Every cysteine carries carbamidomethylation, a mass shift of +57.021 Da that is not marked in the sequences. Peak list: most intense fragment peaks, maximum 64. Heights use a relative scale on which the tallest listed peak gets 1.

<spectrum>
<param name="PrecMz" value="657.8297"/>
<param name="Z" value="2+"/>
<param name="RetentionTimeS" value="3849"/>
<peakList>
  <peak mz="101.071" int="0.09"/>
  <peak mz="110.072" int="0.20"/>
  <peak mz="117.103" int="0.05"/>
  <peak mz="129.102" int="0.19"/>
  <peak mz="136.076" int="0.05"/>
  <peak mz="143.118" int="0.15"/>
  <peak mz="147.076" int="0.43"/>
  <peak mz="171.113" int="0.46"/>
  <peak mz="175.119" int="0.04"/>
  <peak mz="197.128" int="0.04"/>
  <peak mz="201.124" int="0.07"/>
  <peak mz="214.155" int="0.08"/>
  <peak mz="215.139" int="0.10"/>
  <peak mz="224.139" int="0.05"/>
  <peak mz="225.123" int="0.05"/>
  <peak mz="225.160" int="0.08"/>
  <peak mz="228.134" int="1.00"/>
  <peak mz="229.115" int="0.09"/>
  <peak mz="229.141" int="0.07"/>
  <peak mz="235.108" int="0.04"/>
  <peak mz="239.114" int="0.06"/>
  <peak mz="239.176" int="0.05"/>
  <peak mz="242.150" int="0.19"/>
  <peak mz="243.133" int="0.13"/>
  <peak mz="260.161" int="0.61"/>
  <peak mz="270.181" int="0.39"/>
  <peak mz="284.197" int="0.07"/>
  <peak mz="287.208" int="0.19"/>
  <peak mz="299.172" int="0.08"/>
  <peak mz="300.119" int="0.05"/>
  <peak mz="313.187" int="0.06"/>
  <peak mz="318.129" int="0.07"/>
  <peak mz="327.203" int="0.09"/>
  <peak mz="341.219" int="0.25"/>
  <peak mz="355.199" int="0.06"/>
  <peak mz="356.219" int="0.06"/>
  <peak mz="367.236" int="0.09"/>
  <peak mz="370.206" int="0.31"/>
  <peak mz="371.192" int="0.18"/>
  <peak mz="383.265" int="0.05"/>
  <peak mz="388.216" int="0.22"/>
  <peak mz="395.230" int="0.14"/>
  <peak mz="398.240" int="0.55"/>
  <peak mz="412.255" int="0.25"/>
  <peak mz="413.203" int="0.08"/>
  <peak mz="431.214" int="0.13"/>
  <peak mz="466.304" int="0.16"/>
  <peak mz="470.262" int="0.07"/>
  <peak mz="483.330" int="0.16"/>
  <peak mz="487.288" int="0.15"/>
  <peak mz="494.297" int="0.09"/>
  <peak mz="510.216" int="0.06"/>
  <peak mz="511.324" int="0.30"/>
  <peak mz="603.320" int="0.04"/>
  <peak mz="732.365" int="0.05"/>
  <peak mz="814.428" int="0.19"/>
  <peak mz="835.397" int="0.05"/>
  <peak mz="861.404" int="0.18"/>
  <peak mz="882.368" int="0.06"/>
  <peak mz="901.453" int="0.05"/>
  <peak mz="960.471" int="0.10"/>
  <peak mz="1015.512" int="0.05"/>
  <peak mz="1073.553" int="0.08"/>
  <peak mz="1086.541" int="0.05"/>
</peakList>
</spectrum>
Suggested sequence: IDANSPAEEAGLK
P(correct): 90%
Modified residues: none; Formula: C55H91N15O22; Calculated mass: 1313.6463 Da; Precursor mass error: -1.1 ppm; Matched intensity: 7%; Source protein: PDZ domain-containing protein (DPMN_010109, A0A9D4S0R2); Observed mass: 1313.645 Da
Explained peaks: y8 (814.428); y9 (901.453); y10 (1015.512); y11 (1086.541); b2 (229.115); y1-H2O (129.102); a2 (201.124)

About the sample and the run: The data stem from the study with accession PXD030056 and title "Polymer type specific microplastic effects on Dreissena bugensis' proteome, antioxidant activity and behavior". This sample is of Dreissena rostriformis bugensis origin. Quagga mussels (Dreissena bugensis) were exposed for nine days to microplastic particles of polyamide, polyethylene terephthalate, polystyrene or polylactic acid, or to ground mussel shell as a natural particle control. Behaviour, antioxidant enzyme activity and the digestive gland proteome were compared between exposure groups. Recorded for this sample: material: digestive gland. The digestion used trypsin. Acquired on Q Exactive HF-X.